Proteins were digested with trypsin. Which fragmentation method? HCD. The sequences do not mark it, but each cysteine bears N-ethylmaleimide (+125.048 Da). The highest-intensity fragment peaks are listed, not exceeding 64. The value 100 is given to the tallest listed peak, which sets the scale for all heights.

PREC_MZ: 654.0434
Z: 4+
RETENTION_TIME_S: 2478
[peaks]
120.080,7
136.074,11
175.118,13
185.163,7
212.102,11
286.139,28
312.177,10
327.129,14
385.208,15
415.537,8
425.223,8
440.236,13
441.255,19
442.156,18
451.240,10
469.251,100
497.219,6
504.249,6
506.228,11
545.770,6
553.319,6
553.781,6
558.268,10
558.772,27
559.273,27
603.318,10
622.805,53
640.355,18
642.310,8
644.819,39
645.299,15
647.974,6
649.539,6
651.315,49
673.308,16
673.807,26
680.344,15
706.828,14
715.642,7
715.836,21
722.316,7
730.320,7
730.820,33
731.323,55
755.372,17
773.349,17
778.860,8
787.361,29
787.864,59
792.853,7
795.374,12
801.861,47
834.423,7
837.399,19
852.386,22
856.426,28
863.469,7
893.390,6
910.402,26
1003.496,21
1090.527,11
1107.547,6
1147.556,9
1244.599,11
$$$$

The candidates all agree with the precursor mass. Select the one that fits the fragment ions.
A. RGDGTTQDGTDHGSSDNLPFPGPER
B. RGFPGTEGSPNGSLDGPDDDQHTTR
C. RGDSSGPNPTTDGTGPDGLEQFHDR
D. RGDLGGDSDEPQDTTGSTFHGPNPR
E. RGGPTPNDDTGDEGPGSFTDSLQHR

Option E, RGGPTPNDDTGDEGPGSFTDSLQHR. Count the b and y ions that match: 2 for A, 1 for B, 1 for C, 2 for D and 25 for E.

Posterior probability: 99%
Peaks accounted for: 175.12 [y1], 312.18 [y2], 440.24 [y3], 553.32 [y4], 640.36 [y5], 755.37 [y6], 856.43 [y7], 1003.50 [y8], 1090.53 [y9], 545.77 [y9^2], 1147.56 [y10], 1244.60 [y11], 622.81 [y11^2], 415.54 [y11^3], 651.32 [y12^2], 715.84 [y13^2], 773.35 [y14^2], 801.86 [y15^2], 852.39 [y16^2], 715.64 [y20^3], 469.25 [b5], 680.34 [b7], 795.37 [b8], 910.40 [b9], 506.23 [b10^2], 642.31 [y12-H2O^2], 706.83 [y13-H2O^2], 792.85 [y15-H2O^2], 451.24 [b5-H2O], 497.22 [b10-H2O^2], 441.26 [a5], 649.54 [prec-H2O^4], 212.10 [internal PN], 327.13 [internal PND], 442.16 [internal PNDD], 120.08 [imm F]